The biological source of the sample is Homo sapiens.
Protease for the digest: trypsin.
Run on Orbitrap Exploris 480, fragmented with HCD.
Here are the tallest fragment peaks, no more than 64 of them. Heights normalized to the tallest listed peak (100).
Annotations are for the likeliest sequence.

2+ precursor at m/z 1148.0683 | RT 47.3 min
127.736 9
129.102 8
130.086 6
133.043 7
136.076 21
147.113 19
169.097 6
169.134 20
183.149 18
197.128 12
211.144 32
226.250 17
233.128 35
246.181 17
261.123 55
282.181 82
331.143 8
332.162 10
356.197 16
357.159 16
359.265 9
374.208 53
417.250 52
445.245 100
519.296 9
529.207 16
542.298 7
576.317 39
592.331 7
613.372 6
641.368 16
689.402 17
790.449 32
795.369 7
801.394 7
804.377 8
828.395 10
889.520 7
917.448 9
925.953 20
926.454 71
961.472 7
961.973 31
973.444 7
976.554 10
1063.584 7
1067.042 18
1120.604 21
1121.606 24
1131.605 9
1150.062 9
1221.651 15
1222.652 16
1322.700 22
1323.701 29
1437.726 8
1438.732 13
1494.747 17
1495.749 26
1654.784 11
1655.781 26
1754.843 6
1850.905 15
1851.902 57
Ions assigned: y1-18 = 129.102; y1-17 = 130.086; imm(C(cam)) = 133.043; imm(Y) = 136.076; y1 = 147.113; internal AP = 169.097; internal PV-28 = 169.134; internal PL-28 = 183.149; internal PV = 197.128; internal PL = 211.144; a2 = 233.128; y2 = 246.181; b2 = 261.123; internal PLA = 282.181; internal LGC[+57.0215] = 331.143; b3-18 = 356.197; internal PVC[+57.0215] = 357.159; y3 = 359.265; b3 = 374.208; a4 = 417.250; b4 = 445.245; y4 = 519.296; internal PVC[+57.0215]GD = 529.207; b5 = 542.298; y5 = 576.317; a6 = 613.372; b6 = 641.368; y6 = 689.402; y7 = 790.449; b7 = 801.394; y8 = 889.520; y18-17^2 = 917.448; y18^2 = 925.953; y19^2 = 961.472; b9 = 973.444; y9 = 976.554; y10 = 1063.584; y11 = 1120.604; y11 iso1 = 1121.606; y12 = 1221.651; y12 iso1 = 1222.652; y13 = 1322.700; y13 iso1 = 1323.701; y14 = 1437.726; y14 iso1 = 1438.732; y15 = 1494.747; y15 iso1 = 1495.749; y16 = 1654.784; y18 = 1850.905
Candidate sequences:
1. YPLAPVC[+57.0215]GDTTGSSVTLGC[+57.0215]LVK 0.99
Modifications: carbamidomethylation on C7 and carbamidomethylation on C19
Calculated mass: 2294.1287 Da
Precursor mass error: -2.9 ppm
Matched intensity: 78%
Bond coverage: 20 of 21
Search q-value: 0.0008
Termini: one end was not made by the enzyme
Order taken from the database: Y1-P2